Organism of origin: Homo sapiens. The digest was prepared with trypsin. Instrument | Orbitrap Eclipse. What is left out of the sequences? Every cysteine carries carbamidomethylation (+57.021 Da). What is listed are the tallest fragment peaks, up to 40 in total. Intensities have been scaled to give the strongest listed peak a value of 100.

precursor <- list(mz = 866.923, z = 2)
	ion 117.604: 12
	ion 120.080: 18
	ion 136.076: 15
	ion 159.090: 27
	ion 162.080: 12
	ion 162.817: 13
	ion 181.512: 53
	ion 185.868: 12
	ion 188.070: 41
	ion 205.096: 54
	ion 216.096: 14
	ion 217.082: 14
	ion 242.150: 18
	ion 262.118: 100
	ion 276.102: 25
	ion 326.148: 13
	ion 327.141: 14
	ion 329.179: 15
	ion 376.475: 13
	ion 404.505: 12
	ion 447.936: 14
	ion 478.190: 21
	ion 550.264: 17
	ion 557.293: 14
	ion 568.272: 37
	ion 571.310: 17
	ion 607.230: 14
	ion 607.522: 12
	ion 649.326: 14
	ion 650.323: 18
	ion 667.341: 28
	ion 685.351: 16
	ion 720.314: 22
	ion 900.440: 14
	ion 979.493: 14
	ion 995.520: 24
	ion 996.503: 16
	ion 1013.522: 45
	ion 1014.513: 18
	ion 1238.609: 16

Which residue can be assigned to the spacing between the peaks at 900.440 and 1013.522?
With a residue mass of 113.084, leucine or isoleucine (L/I) matches the gap of 113.082.

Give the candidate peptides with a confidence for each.
  ELQNTVSQLLESEGW: 99%

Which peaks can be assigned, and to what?
y2 at 262.118, y1 at 205.096, b9 at 1013.522, b5-H2O at 568.272, b6-H2O at 667.341, imm. W at 159.090, b9-H2O at 995.520, y6 at 720.314, y4 at 478.190, int(LQ) at 242.150, b6 at 685.351, b9-NH3 at 996.503, b11-NH3 at 1238.609, int(SQL) at 329.179, int(ES) at 217.082, y5 at 607.230, int(NT) at 216.096, b8 at 900.440

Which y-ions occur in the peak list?
y1, y2, y4, y5 and y6.